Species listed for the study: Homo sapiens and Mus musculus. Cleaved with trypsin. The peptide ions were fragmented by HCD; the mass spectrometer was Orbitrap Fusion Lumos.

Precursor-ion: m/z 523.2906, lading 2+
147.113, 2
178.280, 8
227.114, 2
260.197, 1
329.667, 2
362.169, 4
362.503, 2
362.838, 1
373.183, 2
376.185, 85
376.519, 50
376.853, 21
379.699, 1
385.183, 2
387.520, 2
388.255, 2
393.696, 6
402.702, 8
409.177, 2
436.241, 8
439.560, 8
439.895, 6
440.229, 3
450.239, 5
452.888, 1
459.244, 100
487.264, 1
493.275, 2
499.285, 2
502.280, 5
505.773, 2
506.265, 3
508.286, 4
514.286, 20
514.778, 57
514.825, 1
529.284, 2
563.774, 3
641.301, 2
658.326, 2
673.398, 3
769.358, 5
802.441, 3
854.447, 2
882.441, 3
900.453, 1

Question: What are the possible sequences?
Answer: SREREQIK (99%)

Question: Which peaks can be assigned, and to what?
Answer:
- y1, 147.113
- y2, 260.197
- y3, 388.255
- y5, 673.398
- y6, 802.441
- b3, 373.183
- b4, 529.284
- b5, 658.326
- b5 2+, 329.667
- b6 2+, 393.696
- b7 2+, 450.239
- y4-H2O, 499.285
- b2-NH3, 227.114
- b5-NH3, 641.301
- b6-NH3, 769.358
- b6-NH3 2+, 385.183
- b7-NH3, 882.441
- precursor-H2O 2+, 514.286
- precursor-NH3 2+, 514.778